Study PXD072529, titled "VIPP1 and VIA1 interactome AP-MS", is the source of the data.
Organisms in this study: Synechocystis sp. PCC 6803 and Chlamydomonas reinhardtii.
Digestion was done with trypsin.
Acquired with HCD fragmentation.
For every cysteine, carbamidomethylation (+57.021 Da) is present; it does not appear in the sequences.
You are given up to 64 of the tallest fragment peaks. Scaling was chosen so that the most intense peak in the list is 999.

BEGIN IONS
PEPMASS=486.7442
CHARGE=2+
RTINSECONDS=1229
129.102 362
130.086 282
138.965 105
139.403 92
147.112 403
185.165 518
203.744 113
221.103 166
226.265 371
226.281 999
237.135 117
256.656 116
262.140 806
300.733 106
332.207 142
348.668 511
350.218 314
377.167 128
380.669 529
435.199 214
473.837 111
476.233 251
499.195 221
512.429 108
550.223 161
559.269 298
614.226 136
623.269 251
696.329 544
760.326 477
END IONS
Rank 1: LVHM[+15.9949]VDDK - near certain
Theoretical neutral mass: 971.4746 Da; Precursor mass error: -0.8 ppm; Precursor neutral mass: 971.474 Da; Order taken from the database: L1-V2
Peak labels: y1 at 147.112, y2 at 262.140, y3 at 377.167, y4 at 476.233, y5 at 623.269, y6 at 760.326, y6(2+) at 380.669, b3 at 350.218, y1-H2O at 129.102, y1-NH3 at 130.086, y5-CH4SO at 559.269, y6-CH4SO at 696.329, y6-CH4SO(2+) at 348.668, b3-H2O at 332.207, a2 at 185.165, VH internal at 237.135, HM[+15.9949]VD internal at 499.195